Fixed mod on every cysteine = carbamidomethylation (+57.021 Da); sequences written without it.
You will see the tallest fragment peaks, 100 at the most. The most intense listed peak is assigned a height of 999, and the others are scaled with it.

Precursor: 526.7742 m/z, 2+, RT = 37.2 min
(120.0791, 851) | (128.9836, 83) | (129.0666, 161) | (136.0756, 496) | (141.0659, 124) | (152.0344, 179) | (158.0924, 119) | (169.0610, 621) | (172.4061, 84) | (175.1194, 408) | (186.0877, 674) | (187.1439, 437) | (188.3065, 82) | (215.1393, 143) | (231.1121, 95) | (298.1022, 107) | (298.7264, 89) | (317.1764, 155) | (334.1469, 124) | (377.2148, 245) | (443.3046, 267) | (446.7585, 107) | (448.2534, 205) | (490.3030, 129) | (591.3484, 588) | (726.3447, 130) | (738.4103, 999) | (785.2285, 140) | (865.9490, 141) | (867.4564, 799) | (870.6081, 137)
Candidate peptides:
1) GQEFTLTTR (high)
Mods: none | Chemical formula: C45H73N13O16 | Calculated mass: 1051.5298 Da | Precursor mass error: +3.8 ppm | Explained intensity: 69% | Bonds covered: 6 of 8 | Protein match: Pyruvate kinase (HMPREF9195_00293, A0AA87NN21) | Residues: 87-95
Ion assignments:
m/z 120.0791: F immonium
m/z 158.0924: a2
m/z 169.0610: b2-NH3
m/z 175.1194: y1
m/z 186.0877: b2
m/z 187.1439: internal TL-CO
m/z 215.1393: internal TL
m/z 298.1022: b3-NH3
m/z 377.2148: y3
m/z 490.3030: y4
m/z 591.3484: y5
m/z 738.4103: y6
m/z 867.4564: y7

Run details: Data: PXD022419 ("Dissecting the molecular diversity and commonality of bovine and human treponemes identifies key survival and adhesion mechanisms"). Conditions of this sample: material: cell pellet. The digestion used trypsin. Analysis was carried out on Q Exactive.